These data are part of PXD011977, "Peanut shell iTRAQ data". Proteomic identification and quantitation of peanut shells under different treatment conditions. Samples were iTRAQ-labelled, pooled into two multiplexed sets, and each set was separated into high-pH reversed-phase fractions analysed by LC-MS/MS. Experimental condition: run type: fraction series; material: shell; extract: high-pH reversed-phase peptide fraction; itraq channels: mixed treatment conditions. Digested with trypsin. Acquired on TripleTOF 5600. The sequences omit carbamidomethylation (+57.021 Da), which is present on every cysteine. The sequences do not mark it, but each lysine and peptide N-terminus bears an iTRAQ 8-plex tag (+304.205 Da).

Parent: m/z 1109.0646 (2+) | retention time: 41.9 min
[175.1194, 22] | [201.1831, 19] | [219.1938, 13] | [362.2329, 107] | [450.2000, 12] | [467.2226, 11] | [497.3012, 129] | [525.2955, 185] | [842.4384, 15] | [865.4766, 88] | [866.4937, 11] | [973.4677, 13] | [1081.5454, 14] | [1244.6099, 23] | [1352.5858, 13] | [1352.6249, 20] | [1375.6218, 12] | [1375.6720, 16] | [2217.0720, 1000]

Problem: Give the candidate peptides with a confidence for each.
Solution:
  GYPGYMYTDLATIYER | 0.99

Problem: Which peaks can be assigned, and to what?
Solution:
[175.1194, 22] y1 | [201.1831, 19] n/a | [219.1938, 13] n/a | [362.2329, 107] b1 | [450.2000, 12] y3-NH3 | [467.2226, 11] y3 | [497.3012, 129] a2 | [525.2955, 185] b2 | [842.4384, 15] b5 | [865.4766, 88] y7 | [866.4937, 11] n/a | [973.4677, 13] b6 | [1081.5454, 14] y9 | [1244.6099, 23] y10 | [1352.5858, 13] n/a | [1352.6249, 20] b9 | [1375.6218, 12] n/a | [1375.6720, 16] y11 | [2217.0720, 1000] prec

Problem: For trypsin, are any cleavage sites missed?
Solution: No site was missed.

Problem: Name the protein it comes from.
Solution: PPC domain-containing protein (Ahy_B04g073551, A0A444ZQT9), residues 311 to 326; the same sequence is also encoded elsewhere (other genes: 3).

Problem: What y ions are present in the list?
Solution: y1, y3, y7, y9, y10 and y11.

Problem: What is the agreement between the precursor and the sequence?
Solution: The calculated value is m/z 1109.0456, and the resulting error is +17.1 ppm.